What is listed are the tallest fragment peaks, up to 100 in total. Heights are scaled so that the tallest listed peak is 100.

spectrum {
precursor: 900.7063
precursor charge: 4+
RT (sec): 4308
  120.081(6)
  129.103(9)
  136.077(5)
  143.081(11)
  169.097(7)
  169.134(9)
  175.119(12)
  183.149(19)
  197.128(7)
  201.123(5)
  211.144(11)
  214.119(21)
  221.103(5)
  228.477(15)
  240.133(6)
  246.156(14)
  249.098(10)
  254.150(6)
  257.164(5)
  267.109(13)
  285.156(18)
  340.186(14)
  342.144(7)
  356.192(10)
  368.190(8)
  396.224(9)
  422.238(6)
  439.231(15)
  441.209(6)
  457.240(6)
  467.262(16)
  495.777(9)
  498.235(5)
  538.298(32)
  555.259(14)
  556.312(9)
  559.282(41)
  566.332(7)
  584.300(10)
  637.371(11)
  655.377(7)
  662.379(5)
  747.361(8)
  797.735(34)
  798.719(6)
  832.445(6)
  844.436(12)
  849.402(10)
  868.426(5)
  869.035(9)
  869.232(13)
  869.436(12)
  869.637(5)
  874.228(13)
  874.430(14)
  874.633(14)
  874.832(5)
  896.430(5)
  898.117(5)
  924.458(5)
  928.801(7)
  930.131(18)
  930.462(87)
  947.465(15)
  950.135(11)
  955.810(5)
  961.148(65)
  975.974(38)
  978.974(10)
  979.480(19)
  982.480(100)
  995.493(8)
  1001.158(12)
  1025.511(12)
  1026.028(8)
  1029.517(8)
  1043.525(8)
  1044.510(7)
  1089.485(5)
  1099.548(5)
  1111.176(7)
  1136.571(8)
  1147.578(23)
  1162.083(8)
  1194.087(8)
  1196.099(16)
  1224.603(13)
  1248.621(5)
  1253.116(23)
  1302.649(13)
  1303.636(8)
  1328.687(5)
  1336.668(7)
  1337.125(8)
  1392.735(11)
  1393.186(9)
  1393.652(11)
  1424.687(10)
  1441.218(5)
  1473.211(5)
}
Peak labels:
- y1 +R, 175.12
- y2 +A, 246.16
- y5 +SPE, 559.28
- y8 +HLD, 924.46
- y10²⁺ +RS, 584.30
- y14²⁺, 747.36
- y16²⁺ +GF, 849.40
- y18²⁺ +PV, 947.47
- y19²⁺ +G, 975.97
- y20²⁺ +V, 1025.51
- y22²⁺ +PF, 1147.58
- y23²⁺ +P, 1196.10
- y23³⁺, 797.74
- y24²⁺ +G, 1224.60
- y25²⁺ +G, 1253.12
- y26²⁺ +V, 1302.65
- y28²⁺ +PM(ox), 1424.69
- y28³⁺, 950.14
- y29²⁺ +P, 1473.21
- y29³⁺, 982.48
- b2 +AA, 143.08
- b3 +A, 214.12
- b4 +A, 285.16
- b5 +A, 356.19
- b6 +T, 457.24
- b7 +V, 556.31
- b8 +V, 655.38
- b33³⁺, 1043.53
- y29-CH4SO²⁺, 1441.22
- b6-H2O, 439.23
- b7-H2O, 538.30
- b8-H2O, 637.37
- int VP-CO, 169.13
- int VP, 197.13
- int TV, 201.12
- int VGP, 254.15
- int PPM(ox)VG, 498.24
- int PPM(ox)VGG, 555.26
- imm. F, 120.08
ID: AAAAATVVPPM(ox)VGGPPFVGPVGFGPGDRSHLDSPEAR, probability 99%
Elemental formula: C160H247N45O48S
Theoretical neutral mass: 3598.7991 Da
Error: -0.8 ppm
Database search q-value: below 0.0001
Protein's organism: Homo sapiens
Observed mass: 3598.796 Da
Order taken from the database: P10-M11, P16-F17, P20-V21, G22-F23, G24-D27, R28-S29, H30-D32, P34-E35

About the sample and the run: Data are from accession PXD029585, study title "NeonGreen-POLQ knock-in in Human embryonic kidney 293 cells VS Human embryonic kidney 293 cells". The biological source of the sample is Homo sapiens. The sample: strain: HEK-293T; material: nuclear extract; extract: mNeonGreen-Trap immunoprecipitation. Proteolysis was carried out with trypsin. Which instrument and fragmentation? Orbitrap Exploris 480 and HCD.